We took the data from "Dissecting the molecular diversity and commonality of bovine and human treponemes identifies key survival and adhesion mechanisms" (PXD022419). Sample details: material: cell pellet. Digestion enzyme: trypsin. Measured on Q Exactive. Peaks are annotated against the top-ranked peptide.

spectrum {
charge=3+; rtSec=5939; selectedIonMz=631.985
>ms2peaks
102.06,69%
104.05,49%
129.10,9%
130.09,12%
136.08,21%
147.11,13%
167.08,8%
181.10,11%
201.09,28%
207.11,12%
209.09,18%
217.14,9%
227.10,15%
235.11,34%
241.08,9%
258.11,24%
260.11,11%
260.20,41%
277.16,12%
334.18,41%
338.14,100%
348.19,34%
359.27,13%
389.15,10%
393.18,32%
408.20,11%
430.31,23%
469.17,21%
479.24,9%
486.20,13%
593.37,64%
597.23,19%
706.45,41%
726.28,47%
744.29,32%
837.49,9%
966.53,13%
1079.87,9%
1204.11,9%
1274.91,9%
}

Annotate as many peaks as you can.
147.11,y1 +K
260.20,y2 +L
359.27,y3 +V
430.31,y4 +A
593.37,y5 +Y
706.45,y6 +I
837.49,y7 +M
966.53,y8 +E
227.10,b2 +EP
744.29,b6
129.10,y1-H2O
130.09,y1-NH3
209.09,b2-H2O
338.14,b3-H2O
469.17,b4-H2O
726.28,b6-H2O
102.06,a1
201.09,int. AE
207.11,int. YA-CO
235.11,int. YA
258.11,int. QE
260.11,int. MQ
277.16,int. IY
334.18,int. YAV
348.19,int. IYA
389.15,int. EMQ
408.20,int. MIY
479.24,int. MIYA
486.20,int. PEMQ
104.05,M immonium
136.08,Y immonium

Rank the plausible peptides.
EPEMQEIAEMIYAVLK - very high, 99%

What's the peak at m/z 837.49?
The ion observed at m/z 837.49 is y7. It represents the last 7 residues (MIYAVLK), charge 1+.

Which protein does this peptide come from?
Serine hydroxymethyltransferase (glyA, A0A0B7GS79, Treponema phagedenis), residues 431 to 446.

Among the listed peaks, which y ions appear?
y1, y2, y3, y4, y5, y6, y7 and y8.